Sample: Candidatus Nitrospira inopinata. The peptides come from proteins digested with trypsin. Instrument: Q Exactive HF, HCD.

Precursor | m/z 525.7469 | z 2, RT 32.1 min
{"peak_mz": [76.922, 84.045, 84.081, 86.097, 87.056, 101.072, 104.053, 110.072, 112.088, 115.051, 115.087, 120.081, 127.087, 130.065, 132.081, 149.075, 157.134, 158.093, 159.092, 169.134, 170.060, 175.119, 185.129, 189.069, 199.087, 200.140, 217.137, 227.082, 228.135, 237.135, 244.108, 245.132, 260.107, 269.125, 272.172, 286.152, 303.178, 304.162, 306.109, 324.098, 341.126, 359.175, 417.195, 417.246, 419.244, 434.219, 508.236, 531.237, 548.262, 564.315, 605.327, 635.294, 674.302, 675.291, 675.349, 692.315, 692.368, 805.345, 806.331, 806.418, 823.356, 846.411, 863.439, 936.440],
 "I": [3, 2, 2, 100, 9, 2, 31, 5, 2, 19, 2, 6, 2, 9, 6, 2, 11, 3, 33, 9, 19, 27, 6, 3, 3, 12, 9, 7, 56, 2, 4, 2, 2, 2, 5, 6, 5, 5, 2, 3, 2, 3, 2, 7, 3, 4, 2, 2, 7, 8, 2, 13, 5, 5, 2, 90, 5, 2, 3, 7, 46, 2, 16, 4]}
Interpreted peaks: {"imm Q-NH3": 84.045, "imm L/I": 86.097, "a1+": 87.056, "imm Q": 101.072, "imm M": 104.053, "imm R-NH3": 112.088, "b1+": 115.051, "y1-NH3+": 158.093, "y1+": 175.119, "int(MG)": 189.069, "a2+": 200.140, "int(LM-CO)": 217.137, "b2+": 228.135, "int(LM)": 245.132, "int(MQ)": 260.107, "y2-NH3+": 286.152, "y2+": 303.178, "b3+": 359.175, "y3-NH3+": 417.195, "y3+": 434.219, "y4-NH3+": 531.237, "y4+": 548.262, "y5+": 635.294, "y6-H2O+": 674.302, "y6-NH3+": 675.291, "y6+": 692.315, "y7-H2O+": 805.345, "y7-NH3+": 806.331, "y7+": 823.356, "y8+": 936.440}
Putative peptide: [Carbamyl]-ALMGSNMQR - 0.85; or another sequence or form - 0.15
Mods: carbamylation on the N-terminus
Elemental formula: C40H71N15O14S2
Matched intensity: 70%
Bond coverage: 8 of 8
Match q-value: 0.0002
Source protein: DNA-directed RNA polymerase subunit beta (rpoB, A0A0S4KTQ2)
Species: Candidatus Nitrospira
Precursor neutral mass: 1049.479 Da